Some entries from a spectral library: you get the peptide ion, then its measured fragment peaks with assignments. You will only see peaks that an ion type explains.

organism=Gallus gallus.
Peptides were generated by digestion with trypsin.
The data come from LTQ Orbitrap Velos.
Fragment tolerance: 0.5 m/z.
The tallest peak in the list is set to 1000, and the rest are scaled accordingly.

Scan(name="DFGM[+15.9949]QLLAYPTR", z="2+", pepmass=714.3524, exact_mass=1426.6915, data=[(373.16, 693, "y3"), (536.23, 1000, "y4"), (607.33, 765, "y5"), (720.34, 575, "y6"), (804.36, 121, "b7-NH3"), (821.40, 404, "b7"), (833.38, 208, "y7"), (874.45, 115, "b8-H2O"), (892.40, 555, "b8"), (893.53, 111, "b8 M+1"), (1055.51, 562, "b9"), (1056.49, 107, "b9 M+1")])
Match probability: 99%

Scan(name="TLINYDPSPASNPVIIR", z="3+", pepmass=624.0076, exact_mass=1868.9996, data=[(215.23, 104, "b2"), (288.34, 63, "y2"), (299.22, 145, "y5 2+"), (328.22, 65, "b3"), (401.27, 82, "y3"), (442.34, 56, "b4"), (452.77, 39, "b8 2+"), (475.28, 303, "y9-H2O 2+ or y9-NH3 2+"), (483.94, 1000, "y9 2+"), (492.37, 102, "b9-H2O 2+"), (500.37, 68, "y4"), (527.58, 64, "y10 2+"), (537.13, 93, "b10 2+"), (575.93, 108, "y11 2+"), (587.39, 67, "b5-H2O"), (588.41, 144, "b5-NH3"), (589.35, 54, "b5-NH3 M+1"), (597.49, 789, "y5"), (598.48, 180, "y5 M+1"), (633.51, 114, "y12 2+"), (711.53, 120, "y6"), (714.88, 68, "y13 2+"), (720.48, 95, "b6"), (772.36, 152, "y14 2+"), (791.98, 38, "b15 2+"), (798.61, 122, "y7"), (799.67, 73, "y7 M+1"), (828.54, 83, "y15 2+"), (887.54, 75, "b8-NH3"), (904.54, 295, "b8")])
Match probability: 99%

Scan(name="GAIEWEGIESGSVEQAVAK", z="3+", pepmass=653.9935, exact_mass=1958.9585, data=[(218.13, 142, "y2"), (242.20, 92, "b3"), (317.30, 109, "y3"), (371.27, 194, "b4"), (488.46, 91, "y10 2+"), (516.24, 242, "y5"), (552.92, 424, "y11 2+"), (557.43, 234, "b5"), (658.73, 96, "b13 2+"), (686.39, 233, "b6"), (744.40, 251, "y7"), (786.60, 666, "y15-H2O 2+ or b15 2+"), (795.52, 1000, "y15 2+"), (822.40, 305, "b16 2+"), (831.59, 187, "y8"), (856.61, 396, "b8"), (857.53, 165, "b8 M+1"), (860.25, 542, "y16 2+"), (872.07, 430, "b17 2+"), (888.60, 190, "y9"), (907.51, 292, "b18 2+ or y17-H2O 2+"), (975.50, 108, "y10"), (985.69, 121, "b9")])
Match probability: 99%

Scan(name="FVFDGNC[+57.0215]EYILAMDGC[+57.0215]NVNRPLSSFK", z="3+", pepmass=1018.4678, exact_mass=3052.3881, data=[(563.22, 58, "y5-H2O"), (564.37, 61, "y5-NH3"), (747.62, 112, "y13 2+"), (813.01, 94, "y14 2+"), (905.27, 292, "y16 2+"), (936.84, 1000, "y24 3+"), (948.48, 42, "y8"), (961.87, 201, "y17 2+"), (1043.37, 274, "y18 2+"), (1107.72, 113, "y19 2+"), (1187.46, 55, "y20 2+"), (1245.06, 241, "y21 2+"), (1273.33, 480, "y22 2+"), (1331.05, 675, "y23 2+"), (1336.82, 378, "b23 2+"), (1378.83, 48, "y12"), (1395.95, 136, "y24-NH3 2+")])
Match probability: 99%